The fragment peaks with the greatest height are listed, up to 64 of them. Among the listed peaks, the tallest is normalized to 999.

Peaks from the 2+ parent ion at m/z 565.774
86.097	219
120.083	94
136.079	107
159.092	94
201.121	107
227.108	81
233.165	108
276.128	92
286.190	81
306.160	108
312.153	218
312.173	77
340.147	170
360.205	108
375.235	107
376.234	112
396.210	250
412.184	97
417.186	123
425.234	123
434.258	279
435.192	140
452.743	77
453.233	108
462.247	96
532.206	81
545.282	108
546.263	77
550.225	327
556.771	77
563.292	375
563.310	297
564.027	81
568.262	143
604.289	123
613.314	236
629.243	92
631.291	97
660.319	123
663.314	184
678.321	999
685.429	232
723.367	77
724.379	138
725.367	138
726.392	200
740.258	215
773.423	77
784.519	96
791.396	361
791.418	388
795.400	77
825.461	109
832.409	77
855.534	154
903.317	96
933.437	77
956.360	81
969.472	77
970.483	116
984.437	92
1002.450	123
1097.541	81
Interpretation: [Gln->pyro-Glu]-QDILDEMRK (confident)
Modifications: cyclisation to pyroglutamate on the N-terminus
Theoretical neutral mass: 1129.5438 Da
Cleavages seen: 6 of 8
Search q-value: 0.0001
Residues whose order the peaks leave open: Q1-D2, M7-R8
Fragment annotation: 434.258 y3 | 563.292 y4 | 678.321 y5 | 791.418 y6 | 396.210 y6++ | 452.743 y7++ | 340.147 b3 | 453.233 b4 | 568.262 b5 | 984.437 b8 | 286.190 y2-NH3 | 545.282 y4-H2O | 546.263 y4-NH3 | 660.319 y5-H2O | 312.153 a3 | 556.771 parent-H2O++ | 86.097 L/I immonium

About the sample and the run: Material from Homo sapiens was analysed. Protein digestion was performed with trypsin. Instrument for these spectra: TripleTOF 5600.